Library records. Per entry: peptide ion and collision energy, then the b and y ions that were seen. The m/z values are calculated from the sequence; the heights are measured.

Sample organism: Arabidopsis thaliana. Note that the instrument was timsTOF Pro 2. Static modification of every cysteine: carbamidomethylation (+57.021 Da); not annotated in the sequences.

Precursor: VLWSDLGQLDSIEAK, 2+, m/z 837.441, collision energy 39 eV
213.160	43	b2
347.193	27	y3
399.239	81	b3
460.277	17	y4
486.271	71	b4
662.336	44	y6
775.420	41	y7
899.462	24	b8
903.478	40	y8
960.500	100	y9
1073.584	12	y10
1188.611	48	y11
1275.643	14	y12
1461.722	28	y13

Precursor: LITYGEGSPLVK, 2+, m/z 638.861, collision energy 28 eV
227.175	62	b2
328.223	35	b3
359.265	32	y3
456.318	38	y4
543.350	39	y5
729.414	12	y7
786.436	100	y8
949.499	50	y9
1031.541	17	b10
1050.547	75	y10
1163.631	43	y11

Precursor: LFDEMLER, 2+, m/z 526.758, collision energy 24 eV
261.160	93	b2
376.187	42	b3
505.229	32	b4
548.286	60	y4
677.329	47	y5
749.354	58	b6
792.356	100	y6
939.424	76	y7

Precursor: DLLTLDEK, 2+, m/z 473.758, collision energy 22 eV
276.155	39	y2
391.182	13	y3
443.250	76	b4
504.266	100	y4
605.314	85	y5
718.398	76	y6

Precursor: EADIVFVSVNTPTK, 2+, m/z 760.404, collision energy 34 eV
316.114	64	b3
345.213	5	y3
429.198	52	b4
446.261	49	y4
528.266	100	b5
560.304	35	y5
659.372	50	y6
675.335	61	b6
746.404	72	y7
845.473	95	y8
992.541	29	y9
1091.609	45	y10
1175.594	10	b11
1204.694	67	y11

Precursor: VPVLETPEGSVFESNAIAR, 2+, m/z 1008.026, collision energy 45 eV
538.324	87	b5
631.352	41	y6
639.371	66	b6
760.395	100	y7
865.467	41	b8
1009.520	64	b10
1150.585	20	y11
1376.680	67	y13
1477.728	56	y14
1606.771	33	y15

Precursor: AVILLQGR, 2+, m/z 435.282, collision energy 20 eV
232.140	23	y2
360.199	36	y3
397.281	61	b4
473.283	59	y4
510.365	51	b5
586.367	100	y5
699.451	70	y6
798.520	32	y7

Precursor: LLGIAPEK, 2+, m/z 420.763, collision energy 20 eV
227.175	51	b2
373.208	43	y3
444.245	35	y4
614.351	100	y6
727.435	65	y7

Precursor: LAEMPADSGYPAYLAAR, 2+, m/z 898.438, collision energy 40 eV
314.171	85	b3
445.212	58	b4
542.264	29	b5
613.301	65	b6
664.378	74	y6
728.328	87	b7
761.430	71	y7
815.360	66	b8
924.494	65	y8
981.515	60	y9
1035.445	61	b10
1068.547	31	y10
1183.574	64	y11
1254.611	45	y12
1351.664	100	y13
1366.598	96	b13

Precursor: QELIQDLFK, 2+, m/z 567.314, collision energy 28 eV
371.193	27	b3
407.265	80	y3
522.292	61	y4
650.351	50	y5
763.435	100	y6
876.519	89	y7

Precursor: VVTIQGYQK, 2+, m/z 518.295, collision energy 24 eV
300.192	54	b3
413.276	100	b4
495.256	61	y4
623.315	56	y5
736.399	67	y6
837.446	45	y7
936.515	6	y8